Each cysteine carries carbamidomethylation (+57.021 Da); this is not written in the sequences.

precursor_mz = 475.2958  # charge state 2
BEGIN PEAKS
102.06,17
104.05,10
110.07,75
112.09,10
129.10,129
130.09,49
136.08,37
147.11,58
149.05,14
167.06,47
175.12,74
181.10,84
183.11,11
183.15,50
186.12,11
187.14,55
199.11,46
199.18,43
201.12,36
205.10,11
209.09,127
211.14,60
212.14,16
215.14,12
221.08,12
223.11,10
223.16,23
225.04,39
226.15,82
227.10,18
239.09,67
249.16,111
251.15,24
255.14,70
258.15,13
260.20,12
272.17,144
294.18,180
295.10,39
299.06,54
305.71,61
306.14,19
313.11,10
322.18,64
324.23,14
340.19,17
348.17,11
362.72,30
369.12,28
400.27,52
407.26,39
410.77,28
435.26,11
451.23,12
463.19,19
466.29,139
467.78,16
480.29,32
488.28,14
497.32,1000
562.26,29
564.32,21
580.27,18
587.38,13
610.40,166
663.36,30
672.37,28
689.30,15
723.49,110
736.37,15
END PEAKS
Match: EPILPKPR, probability 0.99
Modified residues: none; Formula: C44H76N12O11; Calculated mass: 948.5757 Da; Error: +1.5 ppm; Share of listed intensity explained: 62%; Backbone bonds with an ion: 7 of 7; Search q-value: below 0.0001; Protein match: RIB72 protein (CHLRE_02g091700v5, Q8LKK4); Position in protein: 397-404; Organism: Chlamydomonas reinhardtii; Measured neutral mass: 948.577 Da; Order taken from the database: none
Explained peaks: [(175.12, "y1"), (272.17, "y2"), (400.27, "y3"), (497.32, "y4"), (249.16, "y4++"), (610.40, "y5"), (305.71, "y5++"), (723.49, "y6"), (410.77, "y7++"), (227.10, "b2"), (340.19, "b3"), (255.14, "y2-NH3"), (480.29, "y4-NH3"), (209.09, "b2-H2O"), (322.18, "b3-H2O"), (435.26, "b4-H2O"), (102.06, "a1"), (199.11, "a2"), (466.29, "precursor-H2O++"), (183.15, "internal PI-CO"), (211.14, "internal PI"), (226.15, "internal PK"), (324.23, "internal PIL"), (112.09, "Imm-R-NH3")]

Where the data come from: Origin (species): Chlamydomonas reinhardtii. Conditions of this sample: strain: 21gr (CC-1690, mt+); genotype: wild type; material: cilia. Digestion of the proteins employed trypsin. MS/MS on Q Exactive HF, fragmentation by HCD.